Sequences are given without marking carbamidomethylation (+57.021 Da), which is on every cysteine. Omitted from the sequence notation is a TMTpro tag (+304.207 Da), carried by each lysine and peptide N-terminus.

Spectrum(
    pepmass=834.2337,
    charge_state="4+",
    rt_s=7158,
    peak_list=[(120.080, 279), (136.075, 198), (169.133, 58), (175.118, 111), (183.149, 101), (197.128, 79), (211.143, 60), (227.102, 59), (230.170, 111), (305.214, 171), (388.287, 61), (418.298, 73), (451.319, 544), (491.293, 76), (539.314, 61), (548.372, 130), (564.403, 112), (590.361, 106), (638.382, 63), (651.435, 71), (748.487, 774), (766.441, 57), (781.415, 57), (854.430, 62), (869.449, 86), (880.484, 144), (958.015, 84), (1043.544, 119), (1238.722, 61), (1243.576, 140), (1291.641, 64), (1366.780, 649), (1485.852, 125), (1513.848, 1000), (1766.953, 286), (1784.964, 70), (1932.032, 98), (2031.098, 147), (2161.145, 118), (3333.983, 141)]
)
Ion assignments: 120.080 -> F immonium, 183.149 -> internal IP-CO, 211.143 -> internal IP, 305.214 -> cleaved tag, 451.319 -> y1, 491.293 -> b3++, 564.403 -> y2, 651.435 -> y3, 748.487 -> y4, 958.015 -> b12-NH3++, 1238.722 -> b6, 1366.780 -> b7, 1485.852 -> a8, 1513.848 -> b8, 1766.953 -> b11-H2O, 1784.964 -> b11, 1932.032 -> b12, 2031.098 -> b13
Top candidate: KEDVTGQFPSSFVEIVTIPSLK (0.99)
Elemental formula: C135[13C]21H252N28[15N]6O44
Monoisotopic mass: 3332.9053 Da
Explained intensity: 69%
Bond coverage: 11 of 21
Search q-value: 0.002
Protein: Dynamin-binding protein (Dnmbp, Q6TXD4)
Protein positions: 44-65
Organism: Mus musculus
Precursor neutral mass: 3332.906 Da

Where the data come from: The biological material was derived from Mus musculus. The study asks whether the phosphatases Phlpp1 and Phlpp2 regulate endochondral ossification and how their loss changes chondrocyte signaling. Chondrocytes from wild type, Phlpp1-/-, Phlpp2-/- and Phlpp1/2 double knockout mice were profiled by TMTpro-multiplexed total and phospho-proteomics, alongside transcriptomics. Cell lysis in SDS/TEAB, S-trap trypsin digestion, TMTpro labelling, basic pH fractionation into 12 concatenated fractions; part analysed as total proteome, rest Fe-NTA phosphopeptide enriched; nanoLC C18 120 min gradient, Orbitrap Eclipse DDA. Recorded for this sample: material: chondrocytes; extract: total protein (unenriched); fraction: 04. The peptides result from digestion with trypsin.